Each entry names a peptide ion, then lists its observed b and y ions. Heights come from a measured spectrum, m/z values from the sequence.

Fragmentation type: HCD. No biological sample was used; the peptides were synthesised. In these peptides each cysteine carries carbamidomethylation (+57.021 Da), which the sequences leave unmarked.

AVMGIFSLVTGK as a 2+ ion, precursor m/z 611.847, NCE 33
147.113: 356 "y1"
171.113: 6011 "b2"
204.134: 1100 "y2"
302.153: 2444 "b3"
305.182: 4119 "y3"
359.175: 2438 "b4"
376.221: 75 "y7 2+"
404.250: 2169 "y4"
432.763: 190 "y8 2+"
472.259: 398 "b5"
517.334: 1011 "y5"
526.794: 500 "y10 2+"
604.366: 3540 "y6"
619.327: 69 "b6"
706.359: 77 "b7"
751.435: 10000 "y7"
864.519: 1674 "y8"
921.540: 8164 "y9"
1052.581: 6270 "y10"

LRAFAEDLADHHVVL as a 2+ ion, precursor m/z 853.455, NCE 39
132.102: 312 "y1"
270.192: 547 "b2"
488.298: 236 "b4"
620.309: 1412 "b11 2+"
688.378: 839 "b6"
688.839: 663 "b12 2+"
738.373: 321 "b13 2+"
803.405: 3569 "b7"
916.489: 613 "b8"
987.526: 1007 "b9"
1102.553: 10000 "b10"
1239.612: 3899 "b11"

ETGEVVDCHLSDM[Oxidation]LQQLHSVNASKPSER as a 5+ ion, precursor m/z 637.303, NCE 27
175.119: 1121 "y1"
231.098: 2253 "b2"
244.627: 1746 "y4 2+"
288.119: 1464 "b3"
308.674: 407 "y5 2+"
404.542: 876 "y11 3+"
417.162: 499 "b4"
444.730: 418 "y8 2+"
488.246: 10000 "y4"
494.265: 325 "y9 2+"
516.230: 456 "b5"
527.609: 334 "y14 3+"
537.781: 1802 "y10 2+"
606.310: 5879 "y11 2+"
616.341: 980 "y5"
652.658: 813 "y17 3+"
662.852: 2703 "y12 2+"
681.669: 4060 "y18 3+"
703.373: 1132 "y6"
719.364: 2468 "y19 3+"
726.881: 3743 "y13 2+"
765.050: 1433 "y20 3+"
774.410: 1338 "y7"
790.911: 1747 "y14 2+"
818.393: 1683 "y21 3+"
847.453: 786 "y15 2+"
856.736: 3542 "y22 3+"
888.453: 672 "y8"
889.759: 2781 "y23 3+"
922.781: 1033 "y24 3+"
1022.000: 720 "y18 2+"

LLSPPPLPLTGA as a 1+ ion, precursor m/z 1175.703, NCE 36
248.124: 1880 "y3"
458.261: 5552 "y5"
571.345: 667 "y6"
668.398: 1080 "y7"
765.451: 10000 "y8"
862.503: 3916 "y9"

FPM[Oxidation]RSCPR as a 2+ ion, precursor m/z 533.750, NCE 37
175.119: 10000 "y1"
245.128: 2930 "b2"
272.172: 4487 "y2"
338.171: 4062 "y5 2+"
519.234: 9814 "y4"

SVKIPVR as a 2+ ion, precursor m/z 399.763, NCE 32
175.119: 1965 "y1"
187.108: 878 "b2"
242.666: 41 "y4 2+"
274.187: 108 "y2"
306.713: 1908 "y5 2+"
315.203: 288 "b3"
356.247: 229 "y6 2+"
371.240: 10000 "y3"
428.287: 1008 "b4"
484.324: 5088 "y4"
612.419: 7378 "y5"
711.488: 84 "y6"

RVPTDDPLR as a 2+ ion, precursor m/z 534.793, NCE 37
175.119: 2859 "y1"
256.177: 575 "b2"
288.203: 106 "y2"
342.669: 52 "b6 2+"
385.256: 10000 "y3"
391.196: 135 "b7 2+"
407.209: 240 "y7 2+"
454.277: 109 "b4"
500.283: 790 "y4"
569.304: 2010 "b5"
615.310: 87 "y5"
684.331: 6938 "b6"
716.357: 151 "y6"
781.384: 139 "b7"
813.410: 823 "y7"
894.468: 240 "b8"
912.479: 299 "y8"

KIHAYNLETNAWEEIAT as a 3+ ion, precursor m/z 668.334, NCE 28
120.066: 4539 "y1"
191.103: 3247 "y2"
242.186: 269 "b2"
304.187: 219 "y3"
364.198: 382 "b6 2+"
379.245: 438 "b3"
420.740: 1288 "b7 2+"
450.282: 291 "b4"
485.261: 1533 "b8 2+"
535.785: 854 "b9 2+"
592.807: 1071 "b10 2+"
613.346: 533 "b5"
628.325: 4751 "b11 2+"
721.365: 3984 "b12 2+"
727.389: 770 "b6"
785.886: 5981 "b13 2+"
840.473: 924 "b7"
850.407: 10000 "b14 2+"
906.949: 1737 "b15 2+"
942.468: 633 "b16 2+"
969.515: 1181 "b8"
1070.563: 477 "b9"
1255.643: 1128 "b11"

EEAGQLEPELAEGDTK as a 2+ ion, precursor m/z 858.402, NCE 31
147.113: 198 "y1"
248.160: 983 "y2"
259.092: 1366 "b2"
330.130: 415 "b3"
363.187: 155 "y3"
387.151: 197 "b4"
420.209: 1630 "y4"
480.238: 293 "y9 2+"
515.210: 389 "b5"
549.251: 1393 "y5"
620.289: 1807 "y6"
628.294: 352 "b6"
733.373: 1270 "y7"
757.336: 205 "b7"
862.415: 386 "y8"
959.468: 10000 "y9"
1088.511: 2771 "y10"
1201.595: 2546 "y11"
1329.653: 186 "y12"
1386.675: 763 "y13"
1457.712: 367 "y14"

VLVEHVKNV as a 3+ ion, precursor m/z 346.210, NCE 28
118.086: 2698 "y1"
213.160: 7939 "b2"
232.129: 4265 "y2"
298.679: 7954 "y5 2+"
360.224: 6753 "y3"
363.201: 6777 "y6 2+"
412.735: 6895 "y7 2+"
459.293: 5127 "y4"
469.277: 4646 "y8 2+"
578.330: 3838 "b5"
596.352: 6973 "y5"
725.394: 10000 "y6"
824.462: 2295 "y7"

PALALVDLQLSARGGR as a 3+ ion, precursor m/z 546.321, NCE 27
169.097: 5308 "b2"
175.119: 781 "y1"
282.181: 2668 "b3"
289.162: 392 "y3"
353.218: 2290 "b4"
466.302: 952 "b5"
479.283: 1875 "y9 2+"
536.797: 2639 "y10 2+"
586.331: 5449 "y11 2+"
642.873: 7017 "y12 2+"
678.391: 9116 "y13 2+"
734.933: 10000 "y14 2+"
770.452: 5356 "y15 2+"

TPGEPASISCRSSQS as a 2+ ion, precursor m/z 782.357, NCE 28
199.108: 1010 "b2"
234.108: 161 "y2"
256.129: 1233 "b3"
321.140: 78 "y3"
385.172: 6919 "b4"
482.225: 169 "b5"
553.262: 453 "b6"
564.274: 173 "y5"
590.275: 4021 "y11 2+"
622.290: 131 "b12 2+"
640.294: 247 "b7"
654.796: 118 "y12 2+"
665.806: 151 "b13 2+"
683.307: 361 "y13 2+"
724.304: 474 "y6"
729.836: 1002 "b14 2+"
731.833: 3596 "y14 2+"
753.378: 314 "b8"
811.336: 2263 "y7"
924.420: 917 "y8"
1011.452: 1602 "y9"
1082.490: 678 "y10"
1179.542: 10000 "y11"
1308.585: 197 "y12"
1365.606: 1023 "y13"

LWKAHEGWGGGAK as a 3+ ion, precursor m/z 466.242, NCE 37
147.113: 7812 "y1"
218.150: 2324 "y2"
275.171: 1899 "y3"
300.171: 1237 "b2"
332.193: 2634 "y4"
389.214: 7690 "y5"
449.712: 7129 "y9 2+"
485.230: 1805 "y10 2+"
499.303: 259 "b4"
549.278: 3975 "y11 2+"
575.294: 2681 "y6"
632.315: 10000 "y7"
636.362: 312 "b5"
642.318: 1118 "y12 2+"
761.358: 7539 "y8"
898.417: 4465 "y9"
969.454: 5591 "y10"
1097.549: 426 "y11"

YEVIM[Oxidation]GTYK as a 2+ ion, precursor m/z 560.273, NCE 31
147.113: 466 "y1"
293.113: 10000 "b2"
310.176: 812 "y2"
364.686: 277 "y6 2+"
392.182: 1306 "b3"
411.224: 329 "y3"
414.220: 283 "y7 2+"
468.245: 1948 "y4"
505.266: 65 "b4"
615.281: 3572 "y5"
728.365: 4583 "y6"
827.433: 8604 "y7"
956.476: 2546 "y8"